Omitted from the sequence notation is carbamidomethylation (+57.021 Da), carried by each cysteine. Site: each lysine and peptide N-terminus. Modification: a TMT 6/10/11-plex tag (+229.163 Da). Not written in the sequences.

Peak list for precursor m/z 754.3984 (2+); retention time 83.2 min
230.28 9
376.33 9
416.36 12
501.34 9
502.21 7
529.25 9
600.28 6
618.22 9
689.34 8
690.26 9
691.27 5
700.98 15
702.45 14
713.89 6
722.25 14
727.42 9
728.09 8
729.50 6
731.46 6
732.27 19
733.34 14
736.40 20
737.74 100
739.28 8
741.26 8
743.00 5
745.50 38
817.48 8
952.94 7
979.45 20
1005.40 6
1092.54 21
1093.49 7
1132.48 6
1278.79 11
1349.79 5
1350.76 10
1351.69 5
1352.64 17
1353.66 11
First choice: WICQGTGSTLR (0.90)
Modifications: only the fixed ones
Calculated mass: 1506.7816 Da
Precursor error: +0.4 ppm
Explained intensity: 26%
Backbone bonds with an ion: 4 of 10
Source protein: X-ray repair cross-complementing protein 5 (PAPYR_2269, A0ABQ8UV38)
Protein's organism: Paratrimastix pyriformis
Stretches of unproven order: G5-R11
Identified fragments:
precursor-H2O^2 745.50
y(10) 1092.54
y(9) 979.45
b(1) 416.36
b(2) 529.25
a(2) 501.34
b(4) 817.48
b(3) 689.34
y(10)+i 1093.49

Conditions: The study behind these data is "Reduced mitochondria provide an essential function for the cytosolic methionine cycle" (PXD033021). The specimen is from Paratrimastix pyriformis. Sample conditions: material: cells; tmt channels: differential centrifugation subcellular fractions (LOPIT). The protein sample was treated with trypsin for digestion. For these measurements the instrument was Orbitrap Fusion and fragmentation was done by CID. Low-resolution MS/MS; allow 0.5 m/z on fragment masses.